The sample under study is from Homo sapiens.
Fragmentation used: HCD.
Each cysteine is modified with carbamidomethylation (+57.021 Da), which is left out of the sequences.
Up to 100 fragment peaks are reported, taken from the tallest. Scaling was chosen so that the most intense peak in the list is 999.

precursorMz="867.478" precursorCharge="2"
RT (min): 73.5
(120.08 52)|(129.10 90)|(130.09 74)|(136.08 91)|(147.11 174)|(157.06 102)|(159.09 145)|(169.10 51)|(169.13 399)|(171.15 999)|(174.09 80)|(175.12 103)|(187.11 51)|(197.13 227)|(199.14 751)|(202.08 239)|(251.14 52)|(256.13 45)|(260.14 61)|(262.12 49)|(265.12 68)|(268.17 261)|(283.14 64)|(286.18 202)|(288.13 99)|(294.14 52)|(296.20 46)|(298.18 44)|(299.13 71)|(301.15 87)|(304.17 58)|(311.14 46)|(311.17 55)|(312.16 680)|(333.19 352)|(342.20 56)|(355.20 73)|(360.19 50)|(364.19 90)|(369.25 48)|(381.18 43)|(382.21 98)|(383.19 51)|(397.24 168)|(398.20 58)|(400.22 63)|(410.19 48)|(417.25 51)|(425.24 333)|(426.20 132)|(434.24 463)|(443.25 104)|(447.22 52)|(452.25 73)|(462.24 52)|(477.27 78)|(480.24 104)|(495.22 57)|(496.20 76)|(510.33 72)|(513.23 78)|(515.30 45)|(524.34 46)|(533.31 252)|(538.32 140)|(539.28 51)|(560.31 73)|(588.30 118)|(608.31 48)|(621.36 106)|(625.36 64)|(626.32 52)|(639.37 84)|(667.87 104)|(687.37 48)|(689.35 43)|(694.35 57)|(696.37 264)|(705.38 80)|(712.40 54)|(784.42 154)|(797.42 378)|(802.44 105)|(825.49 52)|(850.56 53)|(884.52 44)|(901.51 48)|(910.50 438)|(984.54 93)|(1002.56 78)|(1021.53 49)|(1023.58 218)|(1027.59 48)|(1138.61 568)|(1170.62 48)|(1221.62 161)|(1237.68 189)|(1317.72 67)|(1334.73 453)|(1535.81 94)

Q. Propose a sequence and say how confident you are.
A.
1) VVSNPVDILTYVTWK | firm, 99%

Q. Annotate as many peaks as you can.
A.
129.10 y1-H2O
130.09 y1-NH3
136.08 Y immonium
147.11 y1
159.09 W immonium
169.10 int(VS-H2O)
169.13 int(PV-CO)
171.15 a2
174.09 int(SN-CO)
187.11 int(VS)
197.13 int(PV)
199.14 b2
202.08 int(SN)
260.14 int(TW-CO)
265.12 int(TY)
268.17 b3-H2O
283.14 int(VSN-H2O)
286.18 b3
288.13 int(TW)
299.13 int(SNP)
301.15 int(VSN)
311.17 int(NPV)
312.16 int(PVD)
333.19 y2
342.20 int(DIL)
364.19 int(TYV)
382.21 b4-H2O
383.19 b4-NH3
398.20 int(VSNP)
400.22 b4
425.24 int(PVDI)
426.20 int(NPVD)
434.24 y3
443.25 int(DILT)
477.27 int(LTYV)
480.24 b5-NH3
515.30 y4-H2O
533.31 y4
538.32 int(PVDIL)
639.37 int(PVDILT)
667.87 y11++
694.35 b7-NH3
696.37 y5
797.42 y6
910.50 y7
1023.58 y8
1138.61 y9
1237.68 y10
1317.72 y11-NH3
1334.73 y11
1535.81 y13

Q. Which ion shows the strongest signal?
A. At m/z 171.15 the ion is a2, which denotes the first 2 residues (VV), charge 1+, minus CO.

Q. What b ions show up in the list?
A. b2, b3 and b4.